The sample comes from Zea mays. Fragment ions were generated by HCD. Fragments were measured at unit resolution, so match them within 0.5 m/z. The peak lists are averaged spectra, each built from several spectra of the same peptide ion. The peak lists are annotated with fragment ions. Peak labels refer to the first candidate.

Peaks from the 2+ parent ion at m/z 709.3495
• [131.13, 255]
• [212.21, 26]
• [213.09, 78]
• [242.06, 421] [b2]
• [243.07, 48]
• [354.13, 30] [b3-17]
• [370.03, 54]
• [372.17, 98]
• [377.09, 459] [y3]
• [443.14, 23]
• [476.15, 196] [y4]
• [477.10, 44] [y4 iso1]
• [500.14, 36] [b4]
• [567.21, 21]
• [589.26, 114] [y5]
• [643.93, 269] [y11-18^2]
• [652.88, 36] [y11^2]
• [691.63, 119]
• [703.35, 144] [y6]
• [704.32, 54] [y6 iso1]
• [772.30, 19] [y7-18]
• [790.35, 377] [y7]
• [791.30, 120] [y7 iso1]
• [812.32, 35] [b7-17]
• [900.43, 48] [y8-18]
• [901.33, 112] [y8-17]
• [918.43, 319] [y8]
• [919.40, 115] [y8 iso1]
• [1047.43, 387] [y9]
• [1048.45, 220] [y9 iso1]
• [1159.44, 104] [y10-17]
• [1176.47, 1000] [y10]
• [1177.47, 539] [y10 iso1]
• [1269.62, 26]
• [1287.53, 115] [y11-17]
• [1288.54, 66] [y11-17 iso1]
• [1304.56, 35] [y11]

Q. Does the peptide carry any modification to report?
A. No modifications to list.

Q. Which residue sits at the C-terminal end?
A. The residue is arginine (R).

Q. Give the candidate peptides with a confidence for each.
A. IQEEQSNLVSDR (0.99)

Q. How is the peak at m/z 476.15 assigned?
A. It is y4 at m/z 476.15: the last 4 residues (VSDR), charge 1+.

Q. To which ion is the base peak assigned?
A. Ion y10 is the peak at m/z 1176.47: the last 10 residues (EEQSNLVSDR), charge 1+.

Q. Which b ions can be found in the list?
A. b2 and b4.

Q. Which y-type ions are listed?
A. y3, y4, y5, y6, y7, y8, y9, y10 and y11.